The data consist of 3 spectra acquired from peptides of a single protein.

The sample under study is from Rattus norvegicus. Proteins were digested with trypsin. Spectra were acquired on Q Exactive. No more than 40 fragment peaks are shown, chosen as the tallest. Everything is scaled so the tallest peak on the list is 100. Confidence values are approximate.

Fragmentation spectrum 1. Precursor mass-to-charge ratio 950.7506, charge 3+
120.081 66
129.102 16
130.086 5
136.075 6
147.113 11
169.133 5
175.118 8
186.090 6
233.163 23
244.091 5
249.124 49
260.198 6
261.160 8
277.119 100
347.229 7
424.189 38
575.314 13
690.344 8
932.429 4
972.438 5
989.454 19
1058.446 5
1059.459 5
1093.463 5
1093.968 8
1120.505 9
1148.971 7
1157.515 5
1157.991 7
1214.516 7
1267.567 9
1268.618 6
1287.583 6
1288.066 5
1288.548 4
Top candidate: FEFIQDESGTGDKEFMGNQDNNSLK (almost certain, 99%)
Interpreted peaks: 147.113 y1, 260.198 y2, 347.229 y3, 575.314 y5, 690.344 y6, 932.429 y8, 989.454 y9, 1120.505 y10, 1267.567 y11, 1093.463 y20^2, 1157.515 y21^2, 1287.583 y23^2, 277.119 b2, 424.189 b3, 129.102 y1-18, 130.086 y1-17, 972.438 y9-17, 1148.971 y21-17^2, 249.124 a2, 233.163 int. FI-28, 244.091 int. QD, 261.160 int. FI, 120.081 F immonium, 1093.968 y20^2 isotope

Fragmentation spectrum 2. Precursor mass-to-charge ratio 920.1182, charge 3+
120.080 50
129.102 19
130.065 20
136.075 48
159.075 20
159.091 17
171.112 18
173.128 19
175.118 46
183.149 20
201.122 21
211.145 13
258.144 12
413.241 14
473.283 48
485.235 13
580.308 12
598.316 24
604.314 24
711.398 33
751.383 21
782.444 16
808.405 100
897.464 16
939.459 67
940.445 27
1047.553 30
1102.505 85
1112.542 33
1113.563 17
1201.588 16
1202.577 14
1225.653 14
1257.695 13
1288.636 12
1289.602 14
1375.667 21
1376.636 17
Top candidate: LGLEGGAIADSQISASSVYMGFMGLQR (almost certain, 99%)
Interpreted peaks: 175.118 y1, 473.283 y4, 604.314 y5, 751.383 y6, 808.405 y7, 939.459 y8, 1102.505 y9, 1201.588 y10, 1288.636 y11, 1375.667 y12, 171.112 b2, 413.241 b4, 598.316 b7, 711.398 b8, 782.444 b9, 897.464 b10, 1112.542 b12, 1225.653 b13, 580.308 b7-18, 159.075 int. SA, 173.128 int. IS-28, 201.122 int. IS, 120.080 F immonium, 136.075 Y immonium

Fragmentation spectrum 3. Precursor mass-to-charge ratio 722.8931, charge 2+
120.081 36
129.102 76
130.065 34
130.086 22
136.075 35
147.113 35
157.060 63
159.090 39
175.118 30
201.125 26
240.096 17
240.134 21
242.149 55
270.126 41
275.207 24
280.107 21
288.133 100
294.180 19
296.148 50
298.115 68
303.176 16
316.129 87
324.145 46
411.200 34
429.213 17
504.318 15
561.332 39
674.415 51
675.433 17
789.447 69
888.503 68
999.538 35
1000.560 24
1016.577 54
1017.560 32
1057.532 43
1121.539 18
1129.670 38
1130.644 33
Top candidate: EWLQVDLGTQKK (almost certain, 99%)
Interpreted peaks: 147.113 y1, 275.207 y2, 504.318 y4, 561.332 y5, 674.415 y6, 789.447 y7, 888.503 y8, 1016.577 y9, 1129.670 y10, 316.129 b2, 429.213 b3, 129.102 y1-18, 130.086 y1-17, 999.538 y9-17, 298.115 b2-18, 411.200 b3-18, 288.133 a2, 242.149 int. LQ, 159.090 W immonium

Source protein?
Lactadherin (Mfge8, P70490).

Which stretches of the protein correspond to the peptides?
LGLEGGAIADSQISASSVYMGFMGLQR (115-141), FEFIQDESGTGDKEFMGNQDNNSLK (210-234), EWLQVDLGTQKK (329-340).

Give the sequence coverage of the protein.
64 of 427 residues covered (15%).